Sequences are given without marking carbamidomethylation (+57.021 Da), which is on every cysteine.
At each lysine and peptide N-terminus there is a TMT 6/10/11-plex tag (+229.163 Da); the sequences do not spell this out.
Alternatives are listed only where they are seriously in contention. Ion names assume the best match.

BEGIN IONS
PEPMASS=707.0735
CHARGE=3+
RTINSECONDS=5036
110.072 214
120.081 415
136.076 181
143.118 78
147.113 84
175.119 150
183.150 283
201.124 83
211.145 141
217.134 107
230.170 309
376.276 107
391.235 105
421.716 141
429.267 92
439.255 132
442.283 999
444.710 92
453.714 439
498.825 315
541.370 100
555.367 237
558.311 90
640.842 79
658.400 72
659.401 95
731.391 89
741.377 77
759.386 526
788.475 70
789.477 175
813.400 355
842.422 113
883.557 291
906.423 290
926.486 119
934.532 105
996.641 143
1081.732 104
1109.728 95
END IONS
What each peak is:
Imm-F 120.081
intact tag 230.170
y1 376.276
b4 658.400
y5 788.475
Best candidate: SLVEFAGLEGVPSDLK
Assignment confidence: 60%
Neutral mass: 2118.199 Da

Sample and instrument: Material from Drosophila melanogaster was analysed. Conditions of this sample: extract: iPOND streptavidin pull-down of EdU-labelled nascent chromatin; multiplexed conditions: EdU pulse and thymidine chase replicates. Cleaved with trypsin. The fragmentation method was HCD.